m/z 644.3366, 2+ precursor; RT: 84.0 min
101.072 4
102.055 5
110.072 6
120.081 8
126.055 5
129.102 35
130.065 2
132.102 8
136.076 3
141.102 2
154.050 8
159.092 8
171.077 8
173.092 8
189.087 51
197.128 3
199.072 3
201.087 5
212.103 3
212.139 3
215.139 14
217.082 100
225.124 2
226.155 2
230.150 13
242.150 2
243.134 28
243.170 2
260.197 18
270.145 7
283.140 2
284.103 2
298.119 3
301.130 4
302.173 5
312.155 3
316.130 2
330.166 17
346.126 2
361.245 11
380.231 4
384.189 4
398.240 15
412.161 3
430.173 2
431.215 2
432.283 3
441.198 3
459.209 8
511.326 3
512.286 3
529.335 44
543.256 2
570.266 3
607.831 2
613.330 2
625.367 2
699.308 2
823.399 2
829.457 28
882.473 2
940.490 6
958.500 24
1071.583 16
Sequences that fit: {"SEIEWNPATKL": "confident, 99%"}
Modified residues: none | Molecular formula: C58H90N14O19 | Precursor error: +6.2 ppm | Explained intensity: 80% | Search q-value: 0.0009 | Source protein: Centromere-associated protein E (CENPE, Q02224) | Residues: 480-490 | Organism: Homo sapiens | Precursor neutral mass: 1286.659 Da
Annotated peaks: 217.082 is b2, 189.087 is a2, 529.335 is y5, 243.134 is EI internal, 829.457 is y7, 958.500 is y8, 260.197 is y2, 330.166 is b3, 1071.583 is y9, 398.240 is PATK internal, 215.139 is EI-28 internal, 230.150 is TK internal, 361.245 is y3, 159.092 is W immonium, 459.209 is b4, 173.092 is AT internal, 132.102 is y1, 270.145 is PAT internal, 940.490 is y8-18, 302.173 is a3, 102.055 is E immonium, 384.189 is NPAT internal, 301.130 is WN internal, 212.103 is NP internal, 412.161 is EWN-18 internal, 212.139 is TK-18 internal, 312.155 is b3-18, 511.326 is y5-18, 199.072 is b2-18, 441.198 is b4-18, 432.283 is y4, 298.119 is EW-18 internal, 430.173 is EWN internal, 283.140 is NPA internal, 243.170 is y2-17, 543.256 is IEWN internal, 431.215 is a4, 225.124 is EI-18 internal, 625.367 is y6-18, 316.130 is EW internal

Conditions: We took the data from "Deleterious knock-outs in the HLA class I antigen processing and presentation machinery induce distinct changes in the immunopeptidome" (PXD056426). Species: Homo sapiens. Sample conditions: strain: HAP1; material: cultured cells; extract: HLA class I immunopeptides (W6/32 immunoprecipitation). Data were acquired on peptides that had not been treated with a protease. Spectra were acquired by HCD fragmentation; the instrument was Q Exactive HF.